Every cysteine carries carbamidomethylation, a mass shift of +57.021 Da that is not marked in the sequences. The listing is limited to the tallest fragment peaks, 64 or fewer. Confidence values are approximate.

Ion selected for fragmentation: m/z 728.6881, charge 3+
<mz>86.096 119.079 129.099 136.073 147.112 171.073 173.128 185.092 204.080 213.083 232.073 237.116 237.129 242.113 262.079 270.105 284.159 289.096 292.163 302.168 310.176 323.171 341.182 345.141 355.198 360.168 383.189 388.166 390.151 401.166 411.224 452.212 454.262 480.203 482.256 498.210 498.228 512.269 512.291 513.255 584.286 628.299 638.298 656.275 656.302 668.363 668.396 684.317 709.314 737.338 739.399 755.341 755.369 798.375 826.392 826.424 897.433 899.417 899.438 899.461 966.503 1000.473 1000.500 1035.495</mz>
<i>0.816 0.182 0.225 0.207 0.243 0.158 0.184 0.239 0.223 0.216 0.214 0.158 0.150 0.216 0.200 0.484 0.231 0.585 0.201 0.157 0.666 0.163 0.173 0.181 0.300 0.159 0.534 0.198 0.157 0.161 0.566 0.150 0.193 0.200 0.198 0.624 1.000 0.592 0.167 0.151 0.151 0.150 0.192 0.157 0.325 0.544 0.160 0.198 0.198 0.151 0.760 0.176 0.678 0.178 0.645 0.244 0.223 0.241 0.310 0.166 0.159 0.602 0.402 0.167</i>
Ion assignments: 147.112: y1; 310.176: y2; 411.224: y3; 512.269: y4; 668.363: y6; 739.399: y7; 899.438: y8; 1000.473: y9; 482.256: b5; 684.317: b7; 755.369: b8; 826.392: b9; 897.433: b10; 292.163: y2-H2O; 737.338: b8-H2O; 284.159: a3; 289.096: CAG internal; 345.141: DSAA internal; 383.189: PDGL internal; 388.166: CAGV internal; 401.166: DGLD internal; 86.096: imm L/I
Sequences that fit:
1. VPDGLDSAAASSITCAGVTTYK | 99%
PTMs: only the fixed ones
Elemental formula: C92H150N24O35S
Error: +0.4 ppm

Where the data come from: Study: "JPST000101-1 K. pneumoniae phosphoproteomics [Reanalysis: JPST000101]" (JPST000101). The sample is from Klebsiella pneumoniae. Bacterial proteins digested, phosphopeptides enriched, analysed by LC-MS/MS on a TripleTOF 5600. The sample: extract: phosphopeptide enrichment. Digestion enzyme: trypsin. Source instrument: TripleTOF 5600.